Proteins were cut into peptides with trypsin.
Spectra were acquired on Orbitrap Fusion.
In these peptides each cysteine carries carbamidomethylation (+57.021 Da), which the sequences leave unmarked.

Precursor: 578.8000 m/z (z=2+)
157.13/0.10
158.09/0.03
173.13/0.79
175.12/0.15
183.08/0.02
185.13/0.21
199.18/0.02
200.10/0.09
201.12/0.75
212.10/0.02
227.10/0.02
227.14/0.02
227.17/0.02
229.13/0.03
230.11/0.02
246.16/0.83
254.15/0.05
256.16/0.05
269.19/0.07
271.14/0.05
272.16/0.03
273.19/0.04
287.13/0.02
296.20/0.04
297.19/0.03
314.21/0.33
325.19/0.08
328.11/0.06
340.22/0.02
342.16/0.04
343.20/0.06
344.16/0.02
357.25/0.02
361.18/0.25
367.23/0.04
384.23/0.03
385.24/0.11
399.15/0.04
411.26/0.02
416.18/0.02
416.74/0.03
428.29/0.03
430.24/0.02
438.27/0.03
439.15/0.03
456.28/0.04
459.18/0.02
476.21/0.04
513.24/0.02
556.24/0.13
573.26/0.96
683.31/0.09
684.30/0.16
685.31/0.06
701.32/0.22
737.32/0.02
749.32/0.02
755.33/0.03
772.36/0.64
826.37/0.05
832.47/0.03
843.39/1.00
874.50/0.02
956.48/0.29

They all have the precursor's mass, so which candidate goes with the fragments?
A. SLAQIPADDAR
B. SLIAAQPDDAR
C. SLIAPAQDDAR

Option B, SLIAAQPDDAR.

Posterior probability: 0.99
Fragment matches:
  157.13 int. IA-CO
  158.09 y1-NH3
  173.13 a2
  175.12 y1
  185.13 int. IA
  199.18 int. LI-CO
  200.10 int. AQ
  201.12 b2
  227.17 int. LI
  229.13 y2-NH3
  246.16 y2
  256.16 int. IAA
  271.14 int. AAQ
  287.13 y5 2+
  296.20 b3-H2O
  314.21 b3
  328.11 int. PDD
  342.16 y6-H2O 2+
  344.16 y3-NH3
  357.25 a4
  361.18 y3
  367.23 b4-H2O
  384.23 int. IAAQ
  385.24 b4
  399.15 int. PDDA
  428.29 a5
  438.27 b5-H2O
  456.28 b5
  459.18 y4-NH3
  476.21 y4
  556.24 y5-NH3
  573.26 y5
  683.31 y6-H2O
  684.30 y6-NH3
  701.32 y6
  755.33 y7-NH3
  772.36 y7
  826.37 y8-NH3
  843.39 y8
  956.48 y9